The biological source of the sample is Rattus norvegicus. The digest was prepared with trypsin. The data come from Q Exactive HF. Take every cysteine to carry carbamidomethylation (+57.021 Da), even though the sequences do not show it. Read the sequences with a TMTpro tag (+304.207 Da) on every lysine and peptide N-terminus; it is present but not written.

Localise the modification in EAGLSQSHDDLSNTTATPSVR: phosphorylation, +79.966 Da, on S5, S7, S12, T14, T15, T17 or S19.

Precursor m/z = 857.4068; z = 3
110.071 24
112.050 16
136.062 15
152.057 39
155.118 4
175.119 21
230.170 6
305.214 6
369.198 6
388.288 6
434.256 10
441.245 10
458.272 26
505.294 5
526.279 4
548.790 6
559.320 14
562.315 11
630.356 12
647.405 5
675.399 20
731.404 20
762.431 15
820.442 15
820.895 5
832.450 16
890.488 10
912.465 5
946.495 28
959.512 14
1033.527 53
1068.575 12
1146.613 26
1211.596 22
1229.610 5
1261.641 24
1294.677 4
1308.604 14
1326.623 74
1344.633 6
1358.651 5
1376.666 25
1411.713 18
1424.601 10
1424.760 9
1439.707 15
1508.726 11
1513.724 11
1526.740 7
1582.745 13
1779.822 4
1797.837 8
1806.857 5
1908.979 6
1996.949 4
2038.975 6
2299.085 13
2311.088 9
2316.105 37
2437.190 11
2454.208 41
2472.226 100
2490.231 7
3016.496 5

With the modification at S7, the peptide reads EAGLSQS[Phospho]HDDLSNTTATPSVR. When tested against b5 at 762.431 and b6 at 890.488, the placement at S7 holds and the placement at S5 does not. y10 at 1033.527, y11 at 1146.613 and y13 at 1376.666: consistent with S7, not with S12. Modification at S7 explains y9 at 946.495, y10 at 1033.527 and y11 at 1146.613; modification at T14 does not.

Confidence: 0.99
Fragment matches: 110.071: immonium H; 175.119: y1; 305.214: tag ion; 434.256: b1; 441.245: y4-NH3; 458.272: y4; 505.294: b2; 548.790: b8-H3PO4++; 559.320: y5; 562.315: b3; 630.356: y6; 647.405: a4; 675.399: b4; 731.404: y7; 762.431: b5; 820.895: b13-H3PO4++; 832.450: y8; 890.488: b6; 946.495: y9; 959.512: b7-H3PO4; 1033.527: y10; 1146.613: y11; 1211.596: b9-H3PO4; 1261.641: y12; 1326.623: b10-H3PO4; 1358.651: y13-H2O; 1376.666: y13; 1424.601: b10; 1439.707: b11-H3PO4; 1513.724: y14; 1526.740: b12-H3PO4; 1582.745: y15-H3PO4; 1797.837: y17-H3PO4; 2038.975: y20-H3PO4